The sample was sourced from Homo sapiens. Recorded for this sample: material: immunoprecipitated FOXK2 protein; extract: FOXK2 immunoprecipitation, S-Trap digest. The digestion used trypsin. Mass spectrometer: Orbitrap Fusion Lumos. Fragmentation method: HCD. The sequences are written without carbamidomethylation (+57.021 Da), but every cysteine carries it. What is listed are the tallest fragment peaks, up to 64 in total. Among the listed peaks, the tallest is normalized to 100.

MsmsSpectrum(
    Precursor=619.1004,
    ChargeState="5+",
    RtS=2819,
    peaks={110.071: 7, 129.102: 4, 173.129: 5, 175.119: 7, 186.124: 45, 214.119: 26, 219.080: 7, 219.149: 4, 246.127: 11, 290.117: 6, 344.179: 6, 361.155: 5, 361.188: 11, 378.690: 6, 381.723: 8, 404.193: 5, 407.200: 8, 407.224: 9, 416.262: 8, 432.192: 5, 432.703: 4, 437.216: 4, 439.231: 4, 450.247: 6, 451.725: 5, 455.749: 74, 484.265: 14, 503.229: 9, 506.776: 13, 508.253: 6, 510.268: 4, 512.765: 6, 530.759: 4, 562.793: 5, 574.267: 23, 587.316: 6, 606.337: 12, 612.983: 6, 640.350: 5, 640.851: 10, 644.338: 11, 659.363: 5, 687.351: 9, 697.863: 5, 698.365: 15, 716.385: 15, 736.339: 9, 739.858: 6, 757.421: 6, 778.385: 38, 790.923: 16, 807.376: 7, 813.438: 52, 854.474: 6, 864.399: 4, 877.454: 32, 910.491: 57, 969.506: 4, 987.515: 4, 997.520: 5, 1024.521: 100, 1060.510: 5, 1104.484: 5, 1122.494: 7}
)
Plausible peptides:
* M[Oxidation]AAAAAALSGAGTPPAGGGAGGGGAGGGGSPPGGWAVAR: 0.90
Formula: C129H203N43O44S; Calculated mass: 3090.4690 Da; Explained intensity: 40%; Bonds covered: 15 of 38; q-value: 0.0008; Organism: Homo sapiens; Observed mass: 3090.466 Da; Residues the ladder does not order: M1-A2, S9-T13, P14-G29, G34-W35, A36-A38
Interpreted peaks: 175.119 (y_1) | 416.262 (y_4) | 659.363 (y_6) | 716.385 (y_7) | 813.438 (y_8) | 407.224 (y_8^2) | 910.491 (y_9) | 455.749 (y_9^2) | 997.520 (y_10) | 219.080 (b_2) | 290.117 (b_3) | 361.155 (b_4) | 432.192 (b_5) | 503.229 (b_6) | 574.267 (b_7) | 687.351 (b_8) | 1060.510 (b_13) | 439.231 (b_6-CH4SO) | 510.268 (b_7-CH4SO) | 214.119 (int(AAA)) | 437.216 (int(PPAGGG))